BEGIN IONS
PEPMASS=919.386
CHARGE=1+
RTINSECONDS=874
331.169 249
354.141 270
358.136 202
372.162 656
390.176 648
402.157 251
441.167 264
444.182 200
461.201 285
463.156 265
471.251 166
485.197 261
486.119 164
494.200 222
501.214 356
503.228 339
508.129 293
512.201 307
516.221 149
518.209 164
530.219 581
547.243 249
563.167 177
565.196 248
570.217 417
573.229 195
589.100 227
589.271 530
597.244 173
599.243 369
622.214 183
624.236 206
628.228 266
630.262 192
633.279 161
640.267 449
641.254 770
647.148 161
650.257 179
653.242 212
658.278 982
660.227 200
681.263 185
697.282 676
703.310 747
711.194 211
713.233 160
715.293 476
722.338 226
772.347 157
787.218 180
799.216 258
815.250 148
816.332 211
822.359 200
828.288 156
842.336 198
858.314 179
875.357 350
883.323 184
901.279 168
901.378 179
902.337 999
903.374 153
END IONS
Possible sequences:
  SENAGAQGW	confident
Modifications: none | Chemical formula: C38H54N12O15 | Matched intensity: 43% | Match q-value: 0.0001 | From protein: Antigen peptide transporter 1 (TAP1, Q03518) | Location: 84-92 | Precursor neutral mass: 918.379 Da | Order not fixed by the main ion series: S1-E2
What each peak is: 372.162 -> y3-H2O, 390.176 -> y3, 402.157 -> b4, 441.167 -> b5-H2O, 444.182 -> y4-NH3, 461.201 -> y4, 501.214 -> y5-NH3, 512.201 -> b6-H2O, 530.219 -> b6, 589.271 -> y6, 640.267 -> b7-H2O, 641.254 -> b7-NH3, 658.278 -> b7, 697.282 -> b8-H2O, 703.310 -> y7, 715.293 -> b8, 901.378 -> precursor-H2O

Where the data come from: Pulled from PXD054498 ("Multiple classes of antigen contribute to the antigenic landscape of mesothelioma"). The sample was taken from Homo sapiens. Recorded for this sample: material: pleural effusion cells; clinical group: epithelioid malignant pleural mesothelioma; extract: HLA class I peptides (W6/32 immunoprecipitation). Note that the peptides were measured with no protease digestion. Instrument for these spectra: Bruker Daltonics timsTOF series.